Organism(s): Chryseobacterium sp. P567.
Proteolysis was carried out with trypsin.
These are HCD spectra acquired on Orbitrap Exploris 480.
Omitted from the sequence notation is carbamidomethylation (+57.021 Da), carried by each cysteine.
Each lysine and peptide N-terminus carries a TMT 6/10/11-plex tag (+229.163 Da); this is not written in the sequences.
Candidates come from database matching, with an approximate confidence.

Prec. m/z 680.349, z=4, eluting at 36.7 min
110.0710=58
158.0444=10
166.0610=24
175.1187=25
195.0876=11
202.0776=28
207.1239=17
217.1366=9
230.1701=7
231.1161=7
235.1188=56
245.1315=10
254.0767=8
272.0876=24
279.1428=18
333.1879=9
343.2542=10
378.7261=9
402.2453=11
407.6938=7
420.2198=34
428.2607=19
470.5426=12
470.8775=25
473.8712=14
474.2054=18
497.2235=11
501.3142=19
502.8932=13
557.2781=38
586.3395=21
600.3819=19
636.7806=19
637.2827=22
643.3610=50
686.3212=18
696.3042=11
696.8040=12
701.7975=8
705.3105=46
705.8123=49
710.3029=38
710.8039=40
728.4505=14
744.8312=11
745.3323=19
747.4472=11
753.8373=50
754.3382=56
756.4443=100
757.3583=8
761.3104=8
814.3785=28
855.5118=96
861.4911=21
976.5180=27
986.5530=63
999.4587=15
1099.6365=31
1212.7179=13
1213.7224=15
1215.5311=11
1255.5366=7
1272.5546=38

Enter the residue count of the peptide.
Residue count: 24.

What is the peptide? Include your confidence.
- IQDGLVMLLPHGSEGQGAEHSSAR - 99%

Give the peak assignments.
m/z 756.4443: b5
m/z 855.5118: b6
m/z 986.5530: b7
m/z 110.0710: imm. H
m/z 754.3382: y15²⁺+i
m/z 235.1188: int. PH
m/z 753.8373: y15²⁺
m/z 643.3610: b4
m/z 705.8123: y14²⁺+i
m/z 705.3105: y14²⁺
m/z 1272.5546: y13
m/z 557.2781: y5
m/z 420.2198: y4
m/z 1099.6365: b8
m/z 814.3785: y8
m/z 175.1187: y1
m/z 637.2827: y13²⁺+i
m/z 586.3395: b3
m/z 745.3323: y15-H2O²⁺+i
m/z 636.7806: y13²⁺
m/z 686.3212: y6
m/z 279.1428: y5²⁺
m/z 207.1239: int. PH-CO
m/z 999.4587: y10
m/z 1213.7224: b9+i
m/z 728.4505: a5
m/z 1212.7179: b9
m/z 502.8932: y15³⁺
m/z 470.5426: y14³⁺
m/z 696.8040: y14-NH3²⁺
m/z 696.3042: y14-H2O²⁺
m/z 744.8312: y15-H2O²⁺
m/z 195.0876: int. HG
m/z 1215.5311: y12
m/z 343.2542: b1
m/z 245.1315: int. ML
m/z 333.1879: y3
m/z 217.1366: int. ML-CO
m/z 757.3583: y7
m/z 407.6938: y8²⁺
m/z 1255.5366: y13-NH3
m/z 230.1701: whole tag
m/z 231.1161: int. VM

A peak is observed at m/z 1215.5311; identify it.
m/z 1215.5311 is labelled y12, which refers to the last 12 residues (SEGQGAEHSSAR), charge 1+.